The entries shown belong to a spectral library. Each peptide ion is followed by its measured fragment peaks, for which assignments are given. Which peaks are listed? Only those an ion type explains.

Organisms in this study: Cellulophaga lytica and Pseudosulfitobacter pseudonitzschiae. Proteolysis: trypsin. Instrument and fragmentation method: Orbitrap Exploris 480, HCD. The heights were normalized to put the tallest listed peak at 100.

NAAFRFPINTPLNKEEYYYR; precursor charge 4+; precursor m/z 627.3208
120.081 40 imm(F)
136.075 36 imm(Y)
158.092 76 a2
175.120 19 y1
186.087 48 b2
325.187 18 internal-PIN
458.897 16 y10^3
501.248 19 y3
582.771 22 y8^2
664.304 24 y4
687.839 98 y10^2
707.362 19 b6
738.364 27 y11^2
750.722 18 y17^3
751.051 32 y17^3 iso1
774.398 63 y18^3
774.730 100 y18^3 iso1
786.879 19 y12-17^2
793.352 38 y5
795.383 32 y12^2
922.399 66 y6
1050.494 27 y7
1164.539 34 y8
1374.679 21 y10
Confidence: 99%